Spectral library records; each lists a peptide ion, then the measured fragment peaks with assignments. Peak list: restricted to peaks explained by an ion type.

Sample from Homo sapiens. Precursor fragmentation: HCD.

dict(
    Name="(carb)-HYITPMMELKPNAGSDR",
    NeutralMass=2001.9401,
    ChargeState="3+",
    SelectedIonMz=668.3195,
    mz=np.array([716.332,181.072,344.135,723.347,153.077,175.119,844.427,957.512,489.183,1086.554,619.279,229.101,1217.595,1446.693,249.160,1445.683,773.872,505.238,277.155,136.076,358.670,261.090]),
    intensity=np.array([100,21,21,17,17,17,16,14,13,10,9,8,8,6,6,6,6,5,5,5,5,5]),
    ion=["y7","b1","b2","y13(2+)","a1","y1","y8","y9","PMME internal","y10","y6","PM internal","y11","y13+i","YI-CO internal","y13","y14(2+)","y5","YI internal","imm. Y","y7(2+)","ME internal"]
)
Conf.: near certain

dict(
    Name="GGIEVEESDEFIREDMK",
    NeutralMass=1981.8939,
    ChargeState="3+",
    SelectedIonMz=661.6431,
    mz=np.array([278.154,813.872,764.337,878.394,699.817,228.135,357.178,869.386,755.331,635.294,147.113,201.124,129.103,243.135,1269.585,678.327,229.119,329.183,938.479,215.140,1067.528,200.140,130.087]),
    intensity=np.array([100,99,87,70,44,41,39,36,34,31,28,25,23,23,22,20,19,16,15,15,14,13,13]),
    ion=["y2","y13(2+)","y12(2+)","y14(2+)","y11(2+)","b3","b4","y14-H2O(2+)","y12-H2O(2+)","y10(2+)","y1","EV-CO internal","y1-H2O","IE internal","y10","y5","EV internal","a4","y7","IE-CO internal","y8","a3","y1-NH3"]
)
Conf.: near certain

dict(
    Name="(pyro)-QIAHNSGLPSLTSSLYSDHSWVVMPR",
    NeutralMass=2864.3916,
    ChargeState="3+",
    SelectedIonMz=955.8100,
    mz=np.array([1031.505,804.406,950.138,874.457,433.220,1213.561,787.418,272.172,691.323,547.267,506.263,776.405,1232.108,502.281,1376.654,634.294,949.795,1011.513,110.072,1217.106,601.813,1126.554,405.223,601.350,403.215,1358.651,607.293,857.419,882.929]),
    intensity=np.array([100,77,62,49,44,38,36,35,34,34,34,33,32,32,32,29,20,19,19,18,16,16,16,15,14,13,12,12,11]),
    ion=["y18(2+)","b8","prec-NH3(3+)","y7","b4","y10","y6","y2","b7","b5","y8(2+)","a8","b23(2+)","y4","b14","b6","prec-H2O(3+)","y8","imm. H","y22(2+)","b12(2+)","y9","a4","y5","y3","b14-H2O","y10(2+)","y7-NH3","y15(2+)"]
)
Conf.: near certain

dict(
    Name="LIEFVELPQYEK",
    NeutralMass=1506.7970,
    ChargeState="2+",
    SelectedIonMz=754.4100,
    mz=np.array([664.332,199.181,906.460,227.176,1005.533,777.413,1152.603,1281.645,356.221,277.120,201.124,439.219,243.135,888.449,249.125,226.119,229.119,389.184,989.491,120.081,215.139,988.489,489.273]),
    intensity=np.array([100,86,57,47,42,40,34,34,23,17,16,16,14,12,12,7,7,7,7,7,6,6,5]),
    ion=["y5","a2","y7","b2","y8","y6","y9","y10","b3","EF internal","VE-CO internal","y3","IE internal","y7-H2O","EF-CO internal","PQ internal","VE internal","PQY internal","y8-NH3+i","imm. F","IE-CO internal","y8-NH3","IEFV internal"]
)
Conf.: near certain

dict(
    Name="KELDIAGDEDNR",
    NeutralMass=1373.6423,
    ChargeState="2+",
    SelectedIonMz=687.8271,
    mz=np.array([289.161,776.316,705.274,1117.507,889.399,533.231,1246.553,1004.428,240.134,599.340,1086.488,486.254,175.118,258.144,371.228,272.132,469.229,571.343,468.243,353.217]),
    intensity=np.array([100,90,70,67,49,40,38,36,34,31,28,27,12,9,8,8,7,7,6,6]),
    ion=["y2","y7","y6","y10","y8","y4","y11","y9","b2-H2O","b5","b10","b4","y1","b2","b3","y2-NH3","b4-NH3","a5","b4-H2O","b3-H2O"]
)
Conf.: near certain